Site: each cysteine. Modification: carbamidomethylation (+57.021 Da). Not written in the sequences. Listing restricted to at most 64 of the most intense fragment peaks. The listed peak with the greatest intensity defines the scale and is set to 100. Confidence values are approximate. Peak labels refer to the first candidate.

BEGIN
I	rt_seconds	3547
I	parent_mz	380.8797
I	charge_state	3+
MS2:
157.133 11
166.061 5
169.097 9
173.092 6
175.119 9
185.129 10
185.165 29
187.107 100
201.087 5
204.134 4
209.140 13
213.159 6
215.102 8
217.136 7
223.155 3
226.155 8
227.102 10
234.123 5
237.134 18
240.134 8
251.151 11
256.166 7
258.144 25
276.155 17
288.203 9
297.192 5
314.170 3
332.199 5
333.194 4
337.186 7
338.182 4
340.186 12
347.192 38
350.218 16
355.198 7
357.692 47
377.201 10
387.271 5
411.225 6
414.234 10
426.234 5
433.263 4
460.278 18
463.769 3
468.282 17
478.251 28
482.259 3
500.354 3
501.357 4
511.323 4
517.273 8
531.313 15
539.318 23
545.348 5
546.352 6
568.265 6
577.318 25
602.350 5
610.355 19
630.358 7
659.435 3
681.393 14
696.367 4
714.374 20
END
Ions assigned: 276.155 y2 | 377.201 y3 | 478.251 y4 | 577.318 y5 | 714.374 y6 | 357.692 y6^2 | 414.234 y7^2 | 463.769 y8^2 | 215.102 b2 | 314.170 b3 | 258.144 y2-H2O | 696.367 y6-H2O | 187.107 a2 | 338.182 HVT internal | 350.218 VIH internal
Candidate peptides:
* DVVIHVTTEK [secure]
Chemical formula: C50H85N13O17 | Precursor mass error: -1.2 ppm | Bond coverage: 7 of 9 | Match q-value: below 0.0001 | Protein's organism: Pseudomonas aeruginosa | Measured neutral mass: 1139.617 Da | Residues the ladder does not order: D1-V2, E9-K10
Probably mixed in: KPELAAAIAEK, charge 3, m/z 380.89; its peaks: 226.155 b2 | 347.192 y3 | 355.198 b3 | 460.278 y4 | 468.282 b4 | 531.313 y5 | 539.318 b5 | 602.350 y6 | 610.355 b6 | 681.393 b7

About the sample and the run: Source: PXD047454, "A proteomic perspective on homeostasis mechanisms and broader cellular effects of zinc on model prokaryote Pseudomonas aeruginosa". The origin of the sample is Pseudomonas aeruginosa PAO1. Sample details: material: cells; medium: M9 minimal medium; time: 16 h (mid-log phase). The digest was prepared with trypsin. Spectra were acquired on Q Exactive.